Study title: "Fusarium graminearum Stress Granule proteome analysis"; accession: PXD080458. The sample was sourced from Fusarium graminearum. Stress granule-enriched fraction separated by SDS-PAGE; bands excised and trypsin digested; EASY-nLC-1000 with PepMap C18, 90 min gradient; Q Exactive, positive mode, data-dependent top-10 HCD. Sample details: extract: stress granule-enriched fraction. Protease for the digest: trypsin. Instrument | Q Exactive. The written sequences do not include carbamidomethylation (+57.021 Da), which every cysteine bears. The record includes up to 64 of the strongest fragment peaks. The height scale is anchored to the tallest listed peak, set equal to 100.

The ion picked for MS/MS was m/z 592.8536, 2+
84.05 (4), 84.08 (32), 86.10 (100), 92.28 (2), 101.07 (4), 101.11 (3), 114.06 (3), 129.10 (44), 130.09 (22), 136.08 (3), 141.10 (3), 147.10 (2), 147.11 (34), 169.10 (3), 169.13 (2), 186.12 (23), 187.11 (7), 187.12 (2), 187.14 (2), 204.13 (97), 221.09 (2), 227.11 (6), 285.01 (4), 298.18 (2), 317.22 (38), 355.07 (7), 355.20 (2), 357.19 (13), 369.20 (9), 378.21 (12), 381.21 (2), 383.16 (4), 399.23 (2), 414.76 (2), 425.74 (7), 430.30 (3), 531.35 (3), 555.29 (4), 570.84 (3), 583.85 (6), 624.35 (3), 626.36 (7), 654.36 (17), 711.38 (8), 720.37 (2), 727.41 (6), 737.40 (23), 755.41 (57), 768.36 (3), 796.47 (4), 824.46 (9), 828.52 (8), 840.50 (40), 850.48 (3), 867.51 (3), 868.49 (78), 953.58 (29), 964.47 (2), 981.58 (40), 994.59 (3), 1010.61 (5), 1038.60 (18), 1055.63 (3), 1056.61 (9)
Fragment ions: 147.11 [y1 +K]; 204.13 [y2 +G]; 317.22 [y3 +L]; 430.30 [y4 +I]; 531.35 [y5 +T]; 828.52 [y8 +PTV]; 414.76 [y8++]; 114.06 [b1 +(ac)-A]; 357.19 [b3 +SR]; 555.29 [b5 +PT]; 654.36 [b6 +V]; 755.41 [b7 +T]; 378.21 [b7++]; 868.49 [b8 +I]; 981.58 [b9 +L]; 1038.60 [b10 +G]; 129.10 [y1-H2O]; 130.09 [y1-NH3]; 186.12 [y2-H2O]; 187.11 [y2-NH3]; 737.40 [b7-H2O]; 369.20 [b7-H2O++]; 850.48 [b8-H2O]; 425.74 [b8-H2O++]; 626.36 [a6]; 727.41 [a7]; 840.50 [a8]; 953.58 [a9]; 1010.61 [a10]; 583.85 [p-H2O++]; 298.18 [internal-PTV]; 399.23 [internal-PTVT]; 84.08 [imm. K-NH3]; 86.10 [imm. L/I]; 101.11 [imm. K]
Best candidate: (ac)-ASRPTVTILGK
Posterior probability: 0.99
Alternatives: -
Modifications: acetylation on the N-terminus
Elemental formula: C52H93N15O16
Cleavages seen: 8 of 10
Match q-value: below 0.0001